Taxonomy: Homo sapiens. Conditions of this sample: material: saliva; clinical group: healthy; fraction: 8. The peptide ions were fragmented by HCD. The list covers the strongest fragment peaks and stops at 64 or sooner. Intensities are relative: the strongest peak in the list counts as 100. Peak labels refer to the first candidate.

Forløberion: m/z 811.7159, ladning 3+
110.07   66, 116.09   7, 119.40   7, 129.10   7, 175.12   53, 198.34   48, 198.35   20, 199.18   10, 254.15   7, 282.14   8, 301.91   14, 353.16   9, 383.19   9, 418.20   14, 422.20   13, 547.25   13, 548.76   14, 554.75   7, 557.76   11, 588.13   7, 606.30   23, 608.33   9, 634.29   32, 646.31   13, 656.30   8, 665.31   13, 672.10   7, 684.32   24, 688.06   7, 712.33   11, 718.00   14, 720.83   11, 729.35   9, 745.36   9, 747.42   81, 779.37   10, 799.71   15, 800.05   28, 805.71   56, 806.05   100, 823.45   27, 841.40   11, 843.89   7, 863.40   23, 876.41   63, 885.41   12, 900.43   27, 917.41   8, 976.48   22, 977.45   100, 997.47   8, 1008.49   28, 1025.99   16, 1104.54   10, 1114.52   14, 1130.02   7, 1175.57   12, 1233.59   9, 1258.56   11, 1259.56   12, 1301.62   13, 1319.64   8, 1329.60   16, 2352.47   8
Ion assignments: 175.12 = y1; 418.20 = y3; 547.25 = y4; 646.31 = y5; 876.41 = y7; 977.45 = y8; 1114.52 = y9; 557.76 = y9^2+; 1258.56 = y11; 1329.60 = y12; 665.31 = y12^2+; 900.43 = y16^2+; 997.47 = y18^2+; 1025.99 = y19^2+; 718.00 = y20^3+; 282.14 = b3; 383.19 = b4; 634.29 = b7; 863.40 = b9; 976.48 = b10; 1104.54 = b11; 1175.57 = b12; 1319.64 = b14; 779.37 = b16^2+; 843.89 = b17^2+; 1130.02 = b22^2+; 548.76 = y9-18^2+; 656.30 = y12-18^2+; 720.83 = y13-17^2+; 841.40 = y15-17^2+; 422.20 = b5-18; 1301.62 = b14-18; 885.41 = b18-18^2+; 254.15 = a3; 606.30 = a7; 805.71 = p-18^3+; 806.05 = p-17^3+; 353.16 = internal TGGH; 110.07 = imm(H); 1259.56 = y11 M+1
Top hit: (pyro)-QAVTGGHTQIQAGSHTETVEQDR
Estimated probability: 99%
Monoisotopic mass: 2432.1316 Da | Precursor error: -2.4 ppm | Explained intensity: 69% | Bonds covered: 16 of 22 | Observed mass: 2432.126 Da | Residues the ladder does not order: Q1-V3, G6-H7, T8-Q9, G13-S14, Q21-D22